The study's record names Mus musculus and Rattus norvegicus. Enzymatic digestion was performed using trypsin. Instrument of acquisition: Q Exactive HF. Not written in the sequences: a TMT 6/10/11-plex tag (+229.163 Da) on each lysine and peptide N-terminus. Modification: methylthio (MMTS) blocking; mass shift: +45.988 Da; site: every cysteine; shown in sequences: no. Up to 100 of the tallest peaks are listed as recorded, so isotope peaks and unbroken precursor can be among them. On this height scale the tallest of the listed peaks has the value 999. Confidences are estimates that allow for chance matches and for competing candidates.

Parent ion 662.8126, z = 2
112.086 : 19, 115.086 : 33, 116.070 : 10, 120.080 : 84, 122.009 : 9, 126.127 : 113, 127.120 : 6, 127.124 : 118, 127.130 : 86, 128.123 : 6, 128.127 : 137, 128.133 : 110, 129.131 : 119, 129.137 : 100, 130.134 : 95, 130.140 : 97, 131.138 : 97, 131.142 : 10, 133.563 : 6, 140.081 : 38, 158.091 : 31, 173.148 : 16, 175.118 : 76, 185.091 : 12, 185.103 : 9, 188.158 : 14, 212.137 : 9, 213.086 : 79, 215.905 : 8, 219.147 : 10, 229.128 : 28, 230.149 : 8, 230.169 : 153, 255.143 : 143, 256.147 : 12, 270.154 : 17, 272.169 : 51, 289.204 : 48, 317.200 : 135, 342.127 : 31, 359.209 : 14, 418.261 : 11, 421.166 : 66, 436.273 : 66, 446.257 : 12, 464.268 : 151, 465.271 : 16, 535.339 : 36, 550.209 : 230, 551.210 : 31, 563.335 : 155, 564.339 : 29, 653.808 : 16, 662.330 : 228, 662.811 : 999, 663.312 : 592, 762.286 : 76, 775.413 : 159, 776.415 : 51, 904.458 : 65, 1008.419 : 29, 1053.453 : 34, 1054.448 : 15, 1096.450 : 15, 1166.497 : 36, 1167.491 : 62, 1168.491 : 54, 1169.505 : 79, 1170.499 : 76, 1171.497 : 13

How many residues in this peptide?
Residue count: 9.

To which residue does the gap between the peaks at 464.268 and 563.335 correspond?
The difference is 99.067, which corresponds to valine (V), residue mass 99.068.

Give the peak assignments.
175.118 (y1 +R) | 272.169 (y2 +P) | 421.166 (y3 +C) | 550.209 (y4 +E) | 762.286 (y6 +PD) | 1008.419 (y8 +FV) | 317.200 (b1 +S) | 464.268 (b2 +F) | 563.335 (b3 +V) | 775.413 (b5 +PD) | 904.458 (b6 +E) | 1053.453 (b7 +C) | 158.091 (y1-NH3) | 255.143 (y2-NH3) | 446.257 (b2-H2O) | 289.204 (a1) | 436.273 (a2) | 535.339 (a3) | 653.808 (precursor-H2O²⁺) | 662.811 (precursor²⁺) | 185.091 (internal PD-CO) | 213.086 (internal PD) | 342.127 (internal PDE) | 112.086 (imm R-NH3) | 120.080 (imm F) | 230.169 (whole tag) | 126.127 (tag reporter) | 127.120 (tag reporter) | 127.124 (tag reporter) | 127.130 (tag reporter) | 128.123 (tag reporter) | 128.127 (tag reporter) | 128.133 (tag reporter) | 129.131 (tag reporter) | 129.137 (tag reporter) | 130.134 (tag reporter) | 130.140 (tag reporter) | 131.138 (tag reporter) | 131.142 (tag reporter) | 256.147 (y2-NH3 M+1) | 465.271 (b2 M+1) | 551.210 (y4 M+1) | 564.339 (b3 M+1) | 663.312 (precursor²⁺ M+1) | 776.415 (b5 M+1) | 1054.448 (b7 M+1)

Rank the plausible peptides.
SFVPDECPR
Confidence in the match: 99%
Other contenders: none in contention

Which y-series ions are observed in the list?
y1, y2, y3, y4, y6 and y8.

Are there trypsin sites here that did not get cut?
No, none.